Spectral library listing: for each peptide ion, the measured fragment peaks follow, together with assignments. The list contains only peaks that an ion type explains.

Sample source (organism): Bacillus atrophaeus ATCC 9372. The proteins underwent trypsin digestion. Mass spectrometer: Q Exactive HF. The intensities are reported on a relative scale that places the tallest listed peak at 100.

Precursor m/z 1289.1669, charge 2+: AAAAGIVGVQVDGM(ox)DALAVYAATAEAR
(246.155, 26%) y2
(271.140, 12%) internal AAAG
(285.156, 12%) b4
(313.185, 16%) internal AAGI
(314.181, 12%) a5
(342.175, 37%) b5
(375.197, 17%) y3
(384.223, 28%) internal VGVQ
(427.266, 41%) a6
(446.235, 23%) y4
(455.258, 55%) b6
(526.332, 14%) a7
(547.283, 36%) y5
(554.328, 26%) b7
(611.356, 23%) b8
(618.321, 44%) y6
(689.357, 44%) y7
(710.417, 27%) b9
(852.419, 100%) y8
(951.486, 46%) y9
(1022.526, 62%) y10
(1118.575, 19%) y22++
(1135.603, 22%) y11
(1206.653, 40%) y12
(1321.665, 22%) y13
(1525.719, 36%) y15
(1576.747, 29%) y16-CH4SO
(1640.760, 77%) y16
(1739.822, 44%) y17
(1850.849, 33%) y18-NH3
(1867.886, 63%) y18
(1959.977, 44%) b21
(2005.973, 13%) y20-H2O
(2023.970, 84%) y20
(2123.013, 25%) y21
ID confidence: fairly high, 90%